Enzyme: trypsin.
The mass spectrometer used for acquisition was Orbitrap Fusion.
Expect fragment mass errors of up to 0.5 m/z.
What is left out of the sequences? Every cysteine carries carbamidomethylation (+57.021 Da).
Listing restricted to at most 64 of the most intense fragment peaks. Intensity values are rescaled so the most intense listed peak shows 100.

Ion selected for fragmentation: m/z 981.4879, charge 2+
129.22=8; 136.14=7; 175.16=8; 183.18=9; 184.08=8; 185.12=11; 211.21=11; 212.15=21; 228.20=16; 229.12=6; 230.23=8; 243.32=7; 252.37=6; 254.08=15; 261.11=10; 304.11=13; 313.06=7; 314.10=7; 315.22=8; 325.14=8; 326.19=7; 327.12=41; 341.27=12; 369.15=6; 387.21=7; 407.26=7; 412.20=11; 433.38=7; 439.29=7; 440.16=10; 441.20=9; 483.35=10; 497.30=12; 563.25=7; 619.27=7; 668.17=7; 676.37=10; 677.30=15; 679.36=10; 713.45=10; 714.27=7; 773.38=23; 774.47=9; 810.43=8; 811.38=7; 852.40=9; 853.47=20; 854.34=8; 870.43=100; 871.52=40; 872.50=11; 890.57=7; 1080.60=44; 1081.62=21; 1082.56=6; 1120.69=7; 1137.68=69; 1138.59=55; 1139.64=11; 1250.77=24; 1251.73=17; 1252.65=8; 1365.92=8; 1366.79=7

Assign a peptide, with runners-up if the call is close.
ASLNPNDLGPLPPGWEER (confidence 99%)

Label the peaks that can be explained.
y1 175.16 | y2 304.11 | y3 433.38 | y4 619.27 | y5 676.37 | y6 773.38 | y7 870.43 | y9 1080.60 | y10 1137.68 | y11 1250.77 | y12 1365.92 | b5 483.35 | y7-H2O 852.40 | y7-NH3 853.47 | y10-NH3 1120.69 | b3-H2O 254.08 | b4-NH3 369.15 | y6 13C 774.47 | y7-NH3 13C 854.34 | y7 13C 871.52 | y9 13C 1081.62 | y10 13C 1138.59 | y11 13C 1251.73 | y12 13C 1366.79

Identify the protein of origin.
HECT-type E3 ubiquitin transferase (Nedd4l, A0A0G2JUY1), residues 786 to 803.